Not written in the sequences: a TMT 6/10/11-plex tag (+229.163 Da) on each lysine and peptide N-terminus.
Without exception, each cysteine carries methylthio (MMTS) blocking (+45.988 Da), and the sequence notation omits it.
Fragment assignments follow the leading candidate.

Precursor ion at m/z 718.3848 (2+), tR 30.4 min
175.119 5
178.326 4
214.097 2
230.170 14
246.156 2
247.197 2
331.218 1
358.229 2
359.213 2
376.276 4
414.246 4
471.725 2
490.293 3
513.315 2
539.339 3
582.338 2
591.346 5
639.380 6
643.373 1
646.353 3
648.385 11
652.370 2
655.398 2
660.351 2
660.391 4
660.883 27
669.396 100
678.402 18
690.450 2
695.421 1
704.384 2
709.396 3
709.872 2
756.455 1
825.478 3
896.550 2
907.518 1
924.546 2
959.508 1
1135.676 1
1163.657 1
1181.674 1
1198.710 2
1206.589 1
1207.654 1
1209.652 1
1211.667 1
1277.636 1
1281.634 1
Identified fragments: 175.119: y1, 246.156: y2, 414.246: y4, 513.315: y5, 359.213: b1, 643.373: b3, 756.455: b4, 582.338: y6-H3PO4, 695.421: y7-H3PO4, 490.293: y9-H3PO4(2+), 825.478: b5-H3PO4, 924.546: b6-H3PO4, 331.218: a1, 669.396: prec-H3PO4(2+), 709.872: prec-NH3(2+), 230.170: whole tag
Likeliest peptide: EQRIS[Phospho]VPAAR (0.99)
Modifications: phosphorylation on S5
Theoretical neutral mass: 1434.7547 Da
Share of listed intensity explained: 55%
Source protein: Synaptopodin 2-like protein (Synpo2l, Q8BWB1)
Residues: 608-617
Residues the ladder does not order: Q2-R3, P7-A8

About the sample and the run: organism=Mus musculus. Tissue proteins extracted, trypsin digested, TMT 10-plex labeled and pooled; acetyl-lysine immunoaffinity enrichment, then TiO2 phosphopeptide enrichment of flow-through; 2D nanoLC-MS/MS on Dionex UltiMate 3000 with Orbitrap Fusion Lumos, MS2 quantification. Sample details: strain: C57BL/6J; material: quadriceps muscle; extract: TiO2 phosphopeptide enrichment (acetyl-lysine flow-through); sex: male; mixed groups: young, aged, aged + Corylin, pooled reference. Proteolysis: trypsin. Run on Orbitrap Fusion Lumos.